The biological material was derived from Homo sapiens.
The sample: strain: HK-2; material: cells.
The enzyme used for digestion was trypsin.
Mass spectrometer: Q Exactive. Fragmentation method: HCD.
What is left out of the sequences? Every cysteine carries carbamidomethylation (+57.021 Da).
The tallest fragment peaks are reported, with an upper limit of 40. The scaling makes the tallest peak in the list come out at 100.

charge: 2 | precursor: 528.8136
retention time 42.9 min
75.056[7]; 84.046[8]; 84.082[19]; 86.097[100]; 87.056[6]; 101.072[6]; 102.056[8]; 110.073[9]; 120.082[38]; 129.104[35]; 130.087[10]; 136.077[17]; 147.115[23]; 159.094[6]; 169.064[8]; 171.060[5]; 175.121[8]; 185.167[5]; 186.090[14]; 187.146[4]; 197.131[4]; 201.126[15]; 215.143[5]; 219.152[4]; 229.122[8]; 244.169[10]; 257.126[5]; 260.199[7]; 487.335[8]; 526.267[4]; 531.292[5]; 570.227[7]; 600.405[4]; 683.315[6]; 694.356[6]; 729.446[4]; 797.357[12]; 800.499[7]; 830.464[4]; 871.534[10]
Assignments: y1 = 147.12 | y2 = 260.20 | y5 = 487.34 | y5 2+ = 244.17 | y6 = 600.41 | y7 = 729.45 | y8 = 800.50 | y9 = 871.53 | b2 = 186.09 | b3 = 257.13 | y1-H2O = 129.10 | y1-NH3 = 130.09 | b2-NH3 = 169.06 | Imm-E-H2O = 84.05 | Imm-K-NH3 = 84.08 | Imm-L/I = 86.10 | Imm-Q = 101.07 | Imm-E = 102.06
Call: GQAAELGGLLK (high)
Modified residues: none; Elemental formula: C46H81N13O15; Calculated monoisotopic mass: 1055.5975 Da; Cleavages seen: 7 of 10; Taxon: Homo sapiens; Neutral mass: 1055.613 Da; Stretches of unproven order: G1-Q2, G7-L9